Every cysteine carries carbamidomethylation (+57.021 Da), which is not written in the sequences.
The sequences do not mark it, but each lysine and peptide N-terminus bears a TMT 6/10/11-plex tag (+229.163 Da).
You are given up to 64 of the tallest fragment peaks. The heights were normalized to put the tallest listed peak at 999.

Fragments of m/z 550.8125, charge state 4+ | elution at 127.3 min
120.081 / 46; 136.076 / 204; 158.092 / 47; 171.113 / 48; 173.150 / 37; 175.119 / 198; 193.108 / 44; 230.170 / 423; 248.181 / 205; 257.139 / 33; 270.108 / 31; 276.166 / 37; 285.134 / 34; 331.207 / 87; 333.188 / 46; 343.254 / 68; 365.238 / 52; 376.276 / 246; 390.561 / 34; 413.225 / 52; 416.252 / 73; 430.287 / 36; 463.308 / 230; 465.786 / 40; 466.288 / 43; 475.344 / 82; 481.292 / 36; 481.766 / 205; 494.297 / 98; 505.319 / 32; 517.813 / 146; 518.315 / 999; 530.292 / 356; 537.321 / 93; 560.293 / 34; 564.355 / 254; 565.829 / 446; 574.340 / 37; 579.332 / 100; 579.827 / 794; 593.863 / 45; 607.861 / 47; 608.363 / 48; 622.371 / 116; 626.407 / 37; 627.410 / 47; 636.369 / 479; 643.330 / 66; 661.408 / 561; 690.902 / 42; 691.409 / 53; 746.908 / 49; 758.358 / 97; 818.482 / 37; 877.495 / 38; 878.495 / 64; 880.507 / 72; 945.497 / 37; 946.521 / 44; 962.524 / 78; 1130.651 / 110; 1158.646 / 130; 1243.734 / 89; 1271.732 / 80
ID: LRNEYGPVLHMPTSK
Chance of being right: 99%
Chemical formula: C93[13C]8H164N24[15N]2O26S
Bond coverage: 9 of 14
Source protein: Pleiotropic regulator 1 (PLRG1, O43660)
Position in protein: 48-62
Neutral mass: 2199.221 Da
Assigned peaks: 376.276 [y1]; 463.308 [y2]; 564.355 [y3]; 661.408 [y4]; 331.207 [y4^2]; 343.254 [b1]; 962.524 [b6]; 481.766 [b6^2]; 530.292 [b7^2]; 1158.646 [b8]; 579.827 [b8^2]; 1271.732 [b9]; 636.369 [b9^2]; 945.497 [b6-NH3]; 1130.651 [a8]; 1243.734 [a9]; 136.076 [immonium Y]; 230.170 [tag ion]

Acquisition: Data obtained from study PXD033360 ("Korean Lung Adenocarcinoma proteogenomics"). The sample derives from Homo sapiens. Sample details: material: lung tissue; clinical group: never-smoker lung adenocarcinoma without EGFR or ALK alteration; extract: tryptic peptides, high-pH reversed-phase fraction, global proteome; fraction: 15. Cleavage enzyme: trypsin. Instrument: Q Exactive; fragmentation: HCD.